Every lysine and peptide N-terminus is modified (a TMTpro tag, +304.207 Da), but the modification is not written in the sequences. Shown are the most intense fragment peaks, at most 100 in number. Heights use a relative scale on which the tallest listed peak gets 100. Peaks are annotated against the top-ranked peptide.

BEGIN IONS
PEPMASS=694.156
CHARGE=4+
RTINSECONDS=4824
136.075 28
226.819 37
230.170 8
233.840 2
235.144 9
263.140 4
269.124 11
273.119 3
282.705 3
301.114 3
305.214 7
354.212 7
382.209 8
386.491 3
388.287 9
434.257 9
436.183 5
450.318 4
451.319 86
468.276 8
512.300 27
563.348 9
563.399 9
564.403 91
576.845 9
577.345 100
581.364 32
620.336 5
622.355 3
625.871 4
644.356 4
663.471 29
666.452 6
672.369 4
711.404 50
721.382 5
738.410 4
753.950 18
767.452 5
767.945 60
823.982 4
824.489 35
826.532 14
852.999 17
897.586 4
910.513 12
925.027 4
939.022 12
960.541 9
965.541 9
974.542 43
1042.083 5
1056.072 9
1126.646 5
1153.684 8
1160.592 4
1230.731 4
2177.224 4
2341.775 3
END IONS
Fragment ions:
451.319  y1 +K
564.403  y2 +L
282.705  y2(2+)
663.471  y3 +V
826.532  y4 +Y
1126.646  y8
434.257  b1 +E
620.336  b2 +W
721.382  b3 +T
1153.684  b4 +K
577.345  b4(2+)
625.871  b5(2+) +P
711.404  b7(2+) +GN
767.945  b8(2+) +L
824.489  b9(2+) +I
852.999  b10(2+) +G
910.513  b11(2+) +N[+0.9840]
939.022  b12(2+) +G
974.542  b13(2+) +A
1056.072  b14(2+) +Y
965.541  b13-H2O(2+)
235.144  int(YV-CO)
263.140  int(YV)
269.124  int(PGN)
301.114  int(GN[+0.9840]GA)
382.209  int(PGNL)
136.075  imm(Y)
305.214  tag ion
Suggested sequence: EWTKPGNLIGN[+0.9840]GAYVLK
Certainty: high
Not ruled out: none
Elemental formula: C110[13C]21H208N24[15N]6O34
Calculated mass: 2772.5996 Da
Cleavages seen: 15 of 16
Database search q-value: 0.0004
Stretches of unproven order: G6-N7

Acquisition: Protein digestion was performed with trypsin. Run on Orbitrap Fusion Lumos.